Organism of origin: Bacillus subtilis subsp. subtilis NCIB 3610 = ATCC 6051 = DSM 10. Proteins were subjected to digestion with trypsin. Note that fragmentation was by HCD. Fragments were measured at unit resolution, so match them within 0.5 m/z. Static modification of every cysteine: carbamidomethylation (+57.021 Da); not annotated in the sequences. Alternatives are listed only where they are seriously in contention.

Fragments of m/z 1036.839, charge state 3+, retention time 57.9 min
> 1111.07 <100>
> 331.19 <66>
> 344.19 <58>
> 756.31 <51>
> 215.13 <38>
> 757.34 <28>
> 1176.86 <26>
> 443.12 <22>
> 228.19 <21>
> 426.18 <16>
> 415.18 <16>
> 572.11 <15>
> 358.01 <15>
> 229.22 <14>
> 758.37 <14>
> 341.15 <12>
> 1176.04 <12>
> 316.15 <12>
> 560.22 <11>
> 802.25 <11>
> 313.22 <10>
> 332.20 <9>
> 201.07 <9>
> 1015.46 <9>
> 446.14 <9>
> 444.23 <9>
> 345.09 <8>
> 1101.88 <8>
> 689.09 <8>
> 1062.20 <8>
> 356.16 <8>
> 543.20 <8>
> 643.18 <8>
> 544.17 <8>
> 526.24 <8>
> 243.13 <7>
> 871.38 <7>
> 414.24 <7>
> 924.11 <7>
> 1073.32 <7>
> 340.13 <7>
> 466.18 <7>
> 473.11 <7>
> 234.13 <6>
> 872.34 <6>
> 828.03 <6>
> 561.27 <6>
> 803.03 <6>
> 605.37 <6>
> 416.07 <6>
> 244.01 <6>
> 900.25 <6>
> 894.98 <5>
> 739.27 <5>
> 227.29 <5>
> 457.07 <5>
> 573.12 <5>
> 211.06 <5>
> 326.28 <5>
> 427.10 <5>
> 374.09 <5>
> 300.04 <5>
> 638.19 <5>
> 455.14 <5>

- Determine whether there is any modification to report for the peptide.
  Nope.

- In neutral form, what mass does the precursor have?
  3107.495 Da = 3 × (m/z − 1.00728).

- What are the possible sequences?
  DVEVEWMPFELRPSPSPQLDPVNDPSK, probability 0.99

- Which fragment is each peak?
  234.13	y(2)
331.19	y(3)
446.14	y(4)
560.22	y(5)
756.31	y(7)
871.38	y(8)
605.37	y(11)++
924.11	y(17)++
1062.20	y(19)++
1176.04	y(21)++
215.13	b(2)
344.19	b(3)
443.12	b(4)
572.11	b(5)
1176.86	b(20)++
313.22	y(3)-H2O
543.20	y(5)-NH3
739.27	y(7)-NH3
426.18	b(4)-NH3
316.15	a(3)
415.18	a(4)
427.10	b(4)-NH3 isotope
444.23	b(4) isotope
573.12	b(5) isotope
757.34	y(7) isotope